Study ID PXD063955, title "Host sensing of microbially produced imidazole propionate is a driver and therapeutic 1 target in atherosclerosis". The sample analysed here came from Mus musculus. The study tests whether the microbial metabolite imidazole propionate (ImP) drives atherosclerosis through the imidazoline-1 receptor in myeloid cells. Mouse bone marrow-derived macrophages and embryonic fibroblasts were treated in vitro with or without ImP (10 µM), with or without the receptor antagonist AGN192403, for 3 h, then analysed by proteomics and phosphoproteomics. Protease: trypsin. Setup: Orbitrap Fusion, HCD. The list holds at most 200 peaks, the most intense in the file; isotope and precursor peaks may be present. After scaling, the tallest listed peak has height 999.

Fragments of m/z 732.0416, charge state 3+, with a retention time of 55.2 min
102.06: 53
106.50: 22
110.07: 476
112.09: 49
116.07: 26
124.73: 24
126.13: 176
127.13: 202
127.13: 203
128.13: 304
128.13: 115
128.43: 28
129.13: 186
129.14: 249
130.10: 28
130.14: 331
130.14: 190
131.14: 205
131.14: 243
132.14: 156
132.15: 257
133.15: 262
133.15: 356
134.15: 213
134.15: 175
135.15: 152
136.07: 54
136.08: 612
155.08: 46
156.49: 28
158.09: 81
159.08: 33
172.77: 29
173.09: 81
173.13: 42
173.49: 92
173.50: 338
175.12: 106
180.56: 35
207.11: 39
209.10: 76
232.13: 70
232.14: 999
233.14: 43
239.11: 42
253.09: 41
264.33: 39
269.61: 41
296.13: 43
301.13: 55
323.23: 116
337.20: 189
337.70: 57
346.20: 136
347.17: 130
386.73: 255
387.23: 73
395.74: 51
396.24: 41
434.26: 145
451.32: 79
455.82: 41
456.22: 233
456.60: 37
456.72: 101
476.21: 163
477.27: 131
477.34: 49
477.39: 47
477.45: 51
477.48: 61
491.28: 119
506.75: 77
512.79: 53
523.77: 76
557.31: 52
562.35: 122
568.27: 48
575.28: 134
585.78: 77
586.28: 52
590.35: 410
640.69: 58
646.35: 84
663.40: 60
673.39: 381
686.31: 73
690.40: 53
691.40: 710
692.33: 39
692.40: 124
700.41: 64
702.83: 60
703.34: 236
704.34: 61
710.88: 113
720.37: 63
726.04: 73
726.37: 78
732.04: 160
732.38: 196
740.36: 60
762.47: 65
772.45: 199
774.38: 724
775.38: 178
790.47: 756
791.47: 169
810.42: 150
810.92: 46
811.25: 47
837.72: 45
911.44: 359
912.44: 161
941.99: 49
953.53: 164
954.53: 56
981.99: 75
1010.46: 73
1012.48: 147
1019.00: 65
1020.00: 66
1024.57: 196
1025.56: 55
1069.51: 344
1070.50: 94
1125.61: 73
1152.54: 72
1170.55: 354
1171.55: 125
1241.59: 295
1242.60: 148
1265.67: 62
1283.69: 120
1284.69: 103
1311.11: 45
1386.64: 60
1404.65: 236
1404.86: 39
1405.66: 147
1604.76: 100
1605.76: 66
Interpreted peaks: y1 +R 175.12; y2 +G 232.14; y3 +D 347.17; y4 +E 476.21; y5 +V 575.28; y6 +Q 703.34; y7 +A 774.38; y8 +H 911.44; y8++ 456.22; y9 +T 1012.48; y9++ 506.75; y10 +G 1069.51; y11 +T 1170.55; y11++ 585.78; y12 +A 1241.59; y13 +Y 1404.65; y13++ 702.83; y15 +TV 1604.76; b1 +(tmtpro)-E 434.26; b2 +G 491.28; b3 +V 590.35; b4 +T 691.40; b5 +V 790.47; b6 +Y 953.53; b7 +A 1024.57; b8 +T 1125.61; b10 +GT 1283.69; b11++ +H 710.88; b13++ +AQ 810.42; b16++ +VED 981.99; y1-NH3 158.09; y6-NH3 686.31; y11-H2O 1152.54; y13-H2O 1386.64; b4-H2O 673.39; b5-H2O 772.45; b10-H2O 1265.67; a3 562.35; a4 663.40; a5 762.47; precursor-H2O+++ 726.04; precursor+++ 732.04; internal AT-H2O 155.08; internal TG 159.08; internal AT 173.09; internal HA 209.10; internal TH 239.11; internal GTH 296.13; Imm-E 102.06; Imm-H 110.07; Imm-R-NH3 112.09; Imm-Y 136.08; reporter 126.13; reporter 127.13; reporter 127.13; reporter 128.13; reporter 128.13; reporter 129.13; reporter 129.14; reporter 130.14; reporter 130.14; reporter 131.14; reporter 131.14; reporter 132.14; reporter 132.15; reporter 133.15; reporter 133.15; reporter 134.15; reporter 134.15; reporter 135.15; y2 isotope 233.14; y8++ isotope 456.72; y11++ isotope 586.28; b4 isotope 692.40; y6 isotope 704.34; precursor-H2O+++ isotope 726.37; precursor+++ isotope 732.38; y7 isotope 775.38; b5 isotope 791.47; b13++ isotope 810.92; y8 isotope 912.44; b6 isotope 954.53; b7 isotope 1025.56; y10 isotope 1070.50; y11 isotope 1171.55; y12 isotope 1242.60; b10 isotope 1284.69; y13 isotope 1405.66; y15 isotope 1605.76
Rank 1: (tmtpro)-EGVTVYATGTHAQVEDGR
ID confidence: 0.99
Calculated monoisotopic mass: 2193.0987 Da; Matched intensity: 83%; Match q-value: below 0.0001; Taxon: Mus musculus; Order not fixed by the main ion series: none